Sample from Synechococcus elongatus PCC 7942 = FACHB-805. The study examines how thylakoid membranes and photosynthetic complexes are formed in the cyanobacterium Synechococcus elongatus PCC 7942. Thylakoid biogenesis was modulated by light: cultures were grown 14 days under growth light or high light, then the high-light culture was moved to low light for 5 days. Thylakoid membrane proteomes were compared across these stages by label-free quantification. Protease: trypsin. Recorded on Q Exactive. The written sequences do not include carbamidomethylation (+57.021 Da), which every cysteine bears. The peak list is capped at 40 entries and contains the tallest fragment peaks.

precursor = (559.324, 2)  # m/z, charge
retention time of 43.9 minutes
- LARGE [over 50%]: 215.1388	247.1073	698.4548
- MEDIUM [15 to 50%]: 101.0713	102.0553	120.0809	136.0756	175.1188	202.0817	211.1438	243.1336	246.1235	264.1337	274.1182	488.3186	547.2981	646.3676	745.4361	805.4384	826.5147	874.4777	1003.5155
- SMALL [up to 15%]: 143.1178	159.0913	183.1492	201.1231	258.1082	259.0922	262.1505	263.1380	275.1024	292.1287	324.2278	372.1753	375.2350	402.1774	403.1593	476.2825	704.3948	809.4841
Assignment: QYQPLLISR [99%]
Mods: none; Formula: C51H84N14O14; Intensity explained: 47%; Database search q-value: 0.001; Neutral mass: 1116.633 Da
Peak identities:
- a1, 101.0713
- imm. Y, 136.0756
- y1, 175.1188
- PL-CO internal, 183.1492
- IS internal, 201.1231
- PL internal, 211.1438
- y2, 262.1505
- a2, 264.1337
- b2-H2O, 274.1182
- b2-NH3, 275.1024
- b2, 292.1287
- PLL internal, 324.2278
- y3, 375.2350
- b3-H2O, 402.1774
- b3-NH3, 403.1593
- y4, 488.3186
- y6, 698.4548
- y7-NH3, 809.4841
- y7, 826.5147